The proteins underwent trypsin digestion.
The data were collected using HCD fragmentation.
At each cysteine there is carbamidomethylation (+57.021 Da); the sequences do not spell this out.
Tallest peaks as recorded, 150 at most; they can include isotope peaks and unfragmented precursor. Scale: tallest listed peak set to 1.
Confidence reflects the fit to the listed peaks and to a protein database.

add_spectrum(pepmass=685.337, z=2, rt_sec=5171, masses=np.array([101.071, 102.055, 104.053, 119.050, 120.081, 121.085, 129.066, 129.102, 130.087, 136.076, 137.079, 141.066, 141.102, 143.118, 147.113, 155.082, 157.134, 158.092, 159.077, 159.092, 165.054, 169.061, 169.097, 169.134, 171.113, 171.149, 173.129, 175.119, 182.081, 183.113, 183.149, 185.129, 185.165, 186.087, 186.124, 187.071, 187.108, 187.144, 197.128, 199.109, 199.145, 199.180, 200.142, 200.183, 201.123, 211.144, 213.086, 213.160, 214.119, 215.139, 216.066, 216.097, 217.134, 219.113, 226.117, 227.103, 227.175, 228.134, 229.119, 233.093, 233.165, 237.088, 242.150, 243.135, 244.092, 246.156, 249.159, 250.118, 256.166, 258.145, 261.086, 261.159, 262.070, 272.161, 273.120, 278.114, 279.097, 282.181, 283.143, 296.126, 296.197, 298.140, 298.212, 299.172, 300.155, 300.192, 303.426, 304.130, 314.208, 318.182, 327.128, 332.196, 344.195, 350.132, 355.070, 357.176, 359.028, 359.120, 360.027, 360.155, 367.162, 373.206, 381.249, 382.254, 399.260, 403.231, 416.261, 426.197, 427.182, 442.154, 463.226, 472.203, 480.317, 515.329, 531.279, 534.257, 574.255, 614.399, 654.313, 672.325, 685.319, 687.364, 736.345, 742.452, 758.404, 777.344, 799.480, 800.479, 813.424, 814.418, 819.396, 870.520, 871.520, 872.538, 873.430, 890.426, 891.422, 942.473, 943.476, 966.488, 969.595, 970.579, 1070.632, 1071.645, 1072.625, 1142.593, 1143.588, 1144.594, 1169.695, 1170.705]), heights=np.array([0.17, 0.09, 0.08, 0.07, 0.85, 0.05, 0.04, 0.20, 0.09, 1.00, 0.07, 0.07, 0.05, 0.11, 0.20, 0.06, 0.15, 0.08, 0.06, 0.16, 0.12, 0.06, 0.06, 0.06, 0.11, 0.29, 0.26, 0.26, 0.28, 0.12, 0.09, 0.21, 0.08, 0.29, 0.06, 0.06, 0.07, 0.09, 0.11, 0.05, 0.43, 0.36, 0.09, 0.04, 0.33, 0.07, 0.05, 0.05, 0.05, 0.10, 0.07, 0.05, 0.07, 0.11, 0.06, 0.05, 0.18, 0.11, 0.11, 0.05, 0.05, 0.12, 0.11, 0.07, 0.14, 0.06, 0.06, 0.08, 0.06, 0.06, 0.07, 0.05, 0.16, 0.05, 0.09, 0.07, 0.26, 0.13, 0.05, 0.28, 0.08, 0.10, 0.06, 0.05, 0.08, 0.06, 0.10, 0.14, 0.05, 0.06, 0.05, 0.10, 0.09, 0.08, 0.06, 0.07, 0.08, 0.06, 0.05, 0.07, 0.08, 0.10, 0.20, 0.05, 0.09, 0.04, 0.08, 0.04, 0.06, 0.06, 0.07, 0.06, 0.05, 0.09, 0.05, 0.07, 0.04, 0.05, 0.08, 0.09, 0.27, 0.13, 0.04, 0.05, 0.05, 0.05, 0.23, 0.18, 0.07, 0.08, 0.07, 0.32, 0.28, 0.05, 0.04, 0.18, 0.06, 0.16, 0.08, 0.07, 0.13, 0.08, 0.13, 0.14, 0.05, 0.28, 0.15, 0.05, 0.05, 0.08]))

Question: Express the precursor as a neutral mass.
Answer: In daltons, 1368.659, from (m/z − 1.00728) × 2.

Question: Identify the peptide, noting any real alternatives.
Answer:
- LDQDTVFALANY - 99%

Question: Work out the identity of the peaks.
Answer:
101.071 → imm(Q)
120.081 → imm(F)
121.085 → imm(F) 13C
136.076 → imm(Y)
137.079 → imm(Y) 13C
182.081 → y1
201.123 → a2
229.119 → b2
256.166 → int. ALA
278.114 → y2-18
279.097 → y2-17
296.126 → y2
299.172 → int. LAN
318.182 → int. VFA
332.196 → int. FAL
350.132 → y3-17
357.176 → b3
359.120 → int. DQD
367.162 → y3
403.231 → int. FALA
463.226 → y4-17
472.203 → b4
534.257 → y5-17
654.313 → b6-18
672.325 → b6
819.396 → b7
890.426 → b8